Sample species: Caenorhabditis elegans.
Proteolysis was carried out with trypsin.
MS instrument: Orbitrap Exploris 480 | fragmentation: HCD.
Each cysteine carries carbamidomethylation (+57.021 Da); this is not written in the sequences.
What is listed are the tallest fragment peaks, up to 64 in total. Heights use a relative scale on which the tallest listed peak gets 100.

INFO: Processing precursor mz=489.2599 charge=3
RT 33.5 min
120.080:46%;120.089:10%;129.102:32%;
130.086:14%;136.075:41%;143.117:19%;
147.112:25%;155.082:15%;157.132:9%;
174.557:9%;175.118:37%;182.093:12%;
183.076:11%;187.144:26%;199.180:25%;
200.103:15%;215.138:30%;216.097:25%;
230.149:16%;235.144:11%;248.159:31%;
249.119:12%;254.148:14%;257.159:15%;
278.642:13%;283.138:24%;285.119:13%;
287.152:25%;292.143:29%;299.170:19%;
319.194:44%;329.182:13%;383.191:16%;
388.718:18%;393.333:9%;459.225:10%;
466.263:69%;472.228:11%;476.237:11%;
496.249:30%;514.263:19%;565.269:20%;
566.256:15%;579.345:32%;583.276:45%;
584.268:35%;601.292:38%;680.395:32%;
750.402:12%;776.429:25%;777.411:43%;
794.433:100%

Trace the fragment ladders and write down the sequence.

The precursor ion at m/z 489.2599 carries charge 3+, so its neutral mass is 1464.758 Da.

We read the y series from the C-terminus, starting from water plus a proton (19.018):
y1 147.112: +128.094 = K
y2 248.159: +101.047 = T
y3 319.194: +71.035 = A
y4 466.263: +147.069 = F
y5 579.345: +113.082 = L/I
y6 680.395: +101.050 = T
y7 794.433: +114.038 = N
Step from the last y ion to MH+: 671.33 = residues left unassigned

The b-ion series, read from the N-terminus, with a start of 1.007 (one proton):
b2 200.103: +199.096 = a gap that may be A + Q (this step gives no order)
b3 299.170: +99.067 = V
b5 514.263: +215.093 = a gap that may be N + T, or Q + S (this step gives no order)
b6 601.292: +87.029 = S

Between the cleavages of b 601.292 and y 794.433, by the precursor mass: 71.05 = A

Partial sequence: <199.096>V<215.093>SANTLFATK. Mass does not tell L from I, so L stands for either.

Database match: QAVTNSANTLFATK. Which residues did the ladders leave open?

199.096 = QA (calculated 199.096)
215.093 = TN (calculated 215.091)
Total: 1464.757 Da calculated, 1464.758 Da from the precursor.

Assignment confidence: almost certain, 99%
Peak assignments: immonium F = 120.08, y1-18 = 129.10, y1-17 = 130.09, y1 = 147.11, b2-18 = 182.09, b2-17 = 183.08, int. TL-28 = 187.14, b2 = 200.10, int. TL = 215.14, int. TN = 216.10, y2-18 = 230.15, y2 = 248.16, b3 = 299.17, y3 = 319.19, int. NTL = 329.18, b4-17 = 383.19, y7-18(2+) = 388.72, y4 = 466.26, b5-18 = 496.25, b5 = 514.26, y5 = 579.35, b6-18 = 583.28, b6-17 = 584.27, b6 = 601.29, y6 = 680.40, y7-18 = 776.43, y7-17 = 777.41, y7 = 794.43